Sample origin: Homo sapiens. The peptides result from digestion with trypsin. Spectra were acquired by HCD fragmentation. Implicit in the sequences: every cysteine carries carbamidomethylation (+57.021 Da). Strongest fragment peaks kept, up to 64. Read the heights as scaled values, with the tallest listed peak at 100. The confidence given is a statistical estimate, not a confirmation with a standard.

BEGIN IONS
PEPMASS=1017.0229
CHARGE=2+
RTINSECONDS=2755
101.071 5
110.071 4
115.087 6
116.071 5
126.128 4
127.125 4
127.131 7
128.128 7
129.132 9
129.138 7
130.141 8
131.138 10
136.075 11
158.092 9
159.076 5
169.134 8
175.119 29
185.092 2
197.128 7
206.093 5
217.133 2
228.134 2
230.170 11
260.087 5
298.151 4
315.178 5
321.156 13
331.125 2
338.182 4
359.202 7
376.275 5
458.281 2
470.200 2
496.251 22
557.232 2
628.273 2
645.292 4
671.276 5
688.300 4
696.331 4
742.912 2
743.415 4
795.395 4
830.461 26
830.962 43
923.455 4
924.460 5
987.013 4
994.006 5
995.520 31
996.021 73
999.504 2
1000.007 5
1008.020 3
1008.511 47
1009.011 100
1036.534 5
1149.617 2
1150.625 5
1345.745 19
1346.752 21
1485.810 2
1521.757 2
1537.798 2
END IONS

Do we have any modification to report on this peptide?
Yes, the peptide bears carbamylation on the N-terminus.

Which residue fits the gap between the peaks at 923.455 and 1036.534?
The gap equals 113.079 and corresponds to leucine or isoleucine (L/I), which has a residue mass of 113.084.

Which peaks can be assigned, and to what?
101.071 [Q immonium]; 136.075 [Y immonium]; 158.092 [y1-NH3]; 175.119 [y1]; 260.087 [internal SGD]; 315.178 [internal SAR]; 321.156 [y2-NH3]; 331.125 [internal GDSA]; 338.182 [y2]; 496.251 [y4]; 671.276 [b7-NH3]; 688.300 [b7]; 696.331 [y6]; 742.912 [y13-NH3^2]; 795.395 [y7]; 830.461 [y15^2]; 830.962 [y15^2 M+1]; 923.455 [y8]; 924.460 [y8 M+1]; 1008.020 [p-H2O^2]; 1008.511 [p-NH3^2]; 1009.011 [p-NH3^2 M+1]; 1036.534 [y9]; 1149.617 [y10]; 1345.745 [y12]; 1346.752 [y12 M+1]; 1537.798 [b15]

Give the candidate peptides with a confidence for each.
[+43.0058]-ASGDSARPVLLQVAESAYR
Confidence: firm, 99%

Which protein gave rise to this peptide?
Electrogenic aspartate/glutamate antiporter SLC25A13, mitochondrial (SLC25A13, Q9UJS0), residues 313 to 331.

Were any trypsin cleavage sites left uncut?
No, none.

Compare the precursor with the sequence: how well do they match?
Calculated m/z 1017.0242 implies an error of -1.2 ppm.